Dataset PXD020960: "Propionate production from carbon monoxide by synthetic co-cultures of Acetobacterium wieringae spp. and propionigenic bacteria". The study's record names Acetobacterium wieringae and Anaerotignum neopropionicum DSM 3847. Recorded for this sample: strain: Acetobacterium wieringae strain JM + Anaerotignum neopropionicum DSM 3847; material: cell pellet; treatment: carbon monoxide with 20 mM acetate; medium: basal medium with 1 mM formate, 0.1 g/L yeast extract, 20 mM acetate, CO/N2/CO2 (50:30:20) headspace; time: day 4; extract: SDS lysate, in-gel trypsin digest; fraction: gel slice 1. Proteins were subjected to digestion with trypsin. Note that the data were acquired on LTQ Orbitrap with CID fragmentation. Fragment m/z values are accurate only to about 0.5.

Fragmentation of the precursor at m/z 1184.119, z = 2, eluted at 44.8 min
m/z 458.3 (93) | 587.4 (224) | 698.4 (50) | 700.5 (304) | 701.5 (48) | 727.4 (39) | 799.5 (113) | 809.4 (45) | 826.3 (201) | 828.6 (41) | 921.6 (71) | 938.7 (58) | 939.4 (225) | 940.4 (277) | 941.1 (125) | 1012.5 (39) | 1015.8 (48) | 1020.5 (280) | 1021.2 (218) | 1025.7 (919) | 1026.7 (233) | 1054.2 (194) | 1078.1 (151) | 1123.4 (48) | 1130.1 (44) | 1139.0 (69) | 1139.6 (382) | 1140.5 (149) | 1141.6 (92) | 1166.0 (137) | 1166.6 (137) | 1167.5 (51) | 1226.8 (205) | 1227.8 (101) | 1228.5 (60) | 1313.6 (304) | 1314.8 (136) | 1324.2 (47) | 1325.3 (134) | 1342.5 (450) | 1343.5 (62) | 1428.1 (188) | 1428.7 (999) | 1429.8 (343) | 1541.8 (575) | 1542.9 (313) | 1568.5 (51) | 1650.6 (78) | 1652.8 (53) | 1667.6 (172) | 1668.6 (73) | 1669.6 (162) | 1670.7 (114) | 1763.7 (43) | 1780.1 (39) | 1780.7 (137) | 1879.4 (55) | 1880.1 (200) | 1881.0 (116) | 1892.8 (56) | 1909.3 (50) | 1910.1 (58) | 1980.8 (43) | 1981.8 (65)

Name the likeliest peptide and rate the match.
LVDC[+57.0215]PLQIDSSNPEVIEAVLR [99%]

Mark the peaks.
458.3 [y4+]; 587.4 [y5+]; 700.5 [y6+]; 799.5 [y7+]; 1025.7 [y9+]; 1139.6 [y10+]; 1226.8 [y11+]; 1313.6 [y12+]; 1428.7 [y13+]; 1541.8 [y14+]; 1669.6 [y15+]; 1880.1 [y17+]; 940.4 [y17++]; 1020.5 [y18++]; 1078.1 [y19++]; 698.4 [b6+]; 826.3 [b7+]; 939.4 [b8+]; 1054.2 [b9+]; 1228.5 [b11+]; 1342.5 [b12+]; 1568.5 [b14+]; 1667.6 [b15+]; 1780.7 [b16+]; 1980.8 [b18+]; 1652.8 [y15-NH3+]; 809.4 [b7-NH3+]; 921.6 [b8-H2O+]; 1123.4 [b10-H2O+]; 1650.6 [b15-NH3+]; 1763.7 [b16-NH3+]; 1892.8 [b17-NH3+]; 701.5 [y6+ isotope]; 1026.7 [y9+ isotope]; 1140.5 [y10+ isotope]; 1227.8 [y11+ isotope]; 1314.8 [y12+ isotope]; 1343.5 [b12+ isotope]; 1429.8 [y13+ isotope]; 1542.9 [y14+ isotope]; 1668.6 [b15+ isotope]; 1670.7 [y15+ isotope]; 1881.0 [y17+ isotope]; 1981.8 [b18+ isotope]

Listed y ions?
y4, y5, y6, y7, y9, y10, y11, y12, y13, y14, y15, y17, y18 and y19.

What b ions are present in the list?
b6, b7, b8, b9, b11, b12, b14, b15, b16 and b18.